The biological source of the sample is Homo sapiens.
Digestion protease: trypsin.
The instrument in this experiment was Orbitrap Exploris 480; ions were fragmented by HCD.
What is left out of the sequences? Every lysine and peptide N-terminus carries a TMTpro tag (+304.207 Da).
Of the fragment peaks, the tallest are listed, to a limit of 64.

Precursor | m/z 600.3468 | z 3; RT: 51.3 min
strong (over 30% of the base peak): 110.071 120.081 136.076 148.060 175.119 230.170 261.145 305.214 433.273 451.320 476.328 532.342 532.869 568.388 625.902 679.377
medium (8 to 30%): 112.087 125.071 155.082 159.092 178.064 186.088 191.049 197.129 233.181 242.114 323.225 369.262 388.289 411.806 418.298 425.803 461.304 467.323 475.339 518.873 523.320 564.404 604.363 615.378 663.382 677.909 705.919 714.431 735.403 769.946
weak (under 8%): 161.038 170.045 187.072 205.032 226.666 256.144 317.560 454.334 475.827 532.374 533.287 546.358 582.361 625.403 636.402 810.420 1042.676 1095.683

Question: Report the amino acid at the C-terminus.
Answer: E = glutamate.

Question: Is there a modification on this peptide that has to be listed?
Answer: No modifications to list.

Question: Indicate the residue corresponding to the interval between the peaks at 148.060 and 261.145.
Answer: Difference 113.085, in line with leucine or isoleucine (L/I) (residue mass 113.084).

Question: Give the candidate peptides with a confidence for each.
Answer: KITIADCGQLE (99%)

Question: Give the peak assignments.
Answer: 148.060 = y1; 261.145 = y2; 369.262 = b1^2+; 425.803 = b2^2+; 476.328 = b3^2+; 532.869 = b4^2+; 568.388 = b5^2+; 625.902 = b6^2+; 705.919 = b8^2+; 769.946 = b9^2+; 467.323 = b3-H2O^2+; 305.214 = tag ion

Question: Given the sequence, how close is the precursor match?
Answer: The calculated value is m/z 600.3458, and the resulting error is +1.7 ppm.

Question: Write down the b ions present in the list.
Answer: b1, b2, b3, b4, b5, b6, b8 and b9.